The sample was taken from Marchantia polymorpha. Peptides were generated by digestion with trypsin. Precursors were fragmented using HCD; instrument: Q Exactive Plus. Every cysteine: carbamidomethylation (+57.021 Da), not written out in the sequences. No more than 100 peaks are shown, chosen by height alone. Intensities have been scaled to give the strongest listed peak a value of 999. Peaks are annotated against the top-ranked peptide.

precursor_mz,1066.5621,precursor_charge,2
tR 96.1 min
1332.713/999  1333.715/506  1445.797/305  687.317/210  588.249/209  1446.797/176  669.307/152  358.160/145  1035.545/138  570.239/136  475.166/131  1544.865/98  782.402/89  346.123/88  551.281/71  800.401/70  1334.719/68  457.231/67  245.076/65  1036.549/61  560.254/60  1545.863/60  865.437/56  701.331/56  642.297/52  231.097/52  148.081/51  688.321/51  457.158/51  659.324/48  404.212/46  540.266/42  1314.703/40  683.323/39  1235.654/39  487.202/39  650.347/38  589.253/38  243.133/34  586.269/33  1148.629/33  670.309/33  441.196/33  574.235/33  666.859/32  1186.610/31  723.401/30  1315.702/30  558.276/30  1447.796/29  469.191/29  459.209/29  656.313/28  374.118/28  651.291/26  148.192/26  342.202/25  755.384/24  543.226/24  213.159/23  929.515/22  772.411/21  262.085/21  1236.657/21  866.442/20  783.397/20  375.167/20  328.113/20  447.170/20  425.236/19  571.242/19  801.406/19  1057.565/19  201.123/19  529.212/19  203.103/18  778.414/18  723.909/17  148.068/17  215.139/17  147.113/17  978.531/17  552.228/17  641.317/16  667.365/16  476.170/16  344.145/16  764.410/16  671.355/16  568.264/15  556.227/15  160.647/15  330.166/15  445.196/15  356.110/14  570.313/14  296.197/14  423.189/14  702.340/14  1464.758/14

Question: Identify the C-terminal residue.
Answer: It is lysine (K).

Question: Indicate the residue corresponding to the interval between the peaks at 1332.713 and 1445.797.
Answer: The match is leucine or isoleucine (L/I): gap 113.084, residue mass 113.084.

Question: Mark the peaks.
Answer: 147.113 y1, 404.212 y4, 551.281 y5, 650.347 y6, 778.414 y7, 865.437 y8, 978.531 y9, 1035.545 y10, 1148.629 y11, 1235.654 y12, 1332.713 y13, 666.859 y13(2+), 1445.797 y14, 723.401 y14(2+), 1544.865 y15, 231.097 b2, 346.123 b3, 475.166 b4, 588.249 b5, 687.317 b6, 800.401 b7, 330.166 y3-17, 1314.703 y13-18, 328.113 b3-18, 457.158 b4-18, 570.239 b5-18, 669.307 b6-18, 1464.758 b14-18, 203.103 a2, 447.170 a4, 560.254 a5, 659.324 a6, 772.411 a7, 201.123 internal SI, 213.159 internal LV, 215.139 internal EL-28, 243.133 internal EL, 245.076 internal ED, 342.202 internal ELV, 356.110 internal EDE-18, 358.160 internal DEL, 374.118 internal EDE, 457.231 internal DELV, 487.202 internal EDEL, 476.170 b4 13C, 571.242 b5-18 13C, 589.253 b5 13C, 667.365 y13(2+) 13C, 670.309 b6-18 13C, 688.321 b6 13C, 723.909 y14(2+) 13C, 801.406 b7 13C, 866.442 y8 13C, 1036.549 y10 13C, 1236.657 y12 13C, 1315.702 y13-18 13C, 1333.715 y13 13C, 1334.719 y13 13C2, 1446.797 y14 13C, 1447.796 y14 13C2, 1545.863 y15 13C

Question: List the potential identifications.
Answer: TEDELVLPSIGLSQVFGAEK
Conf.: firm, 99%

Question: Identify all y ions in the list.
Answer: y1, y4, y5, y6, y7, y8, y9, y10, y11, y12, y13, y14 and y15.

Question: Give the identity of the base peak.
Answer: Ion y13 is the peak at m/z 1332.713: the last 13 residues (PSIGLSQVFGAEK), charge 1+.

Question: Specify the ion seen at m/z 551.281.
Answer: m/z 551.281 = y5; the last 5 residues (FGAEK), charge 1+.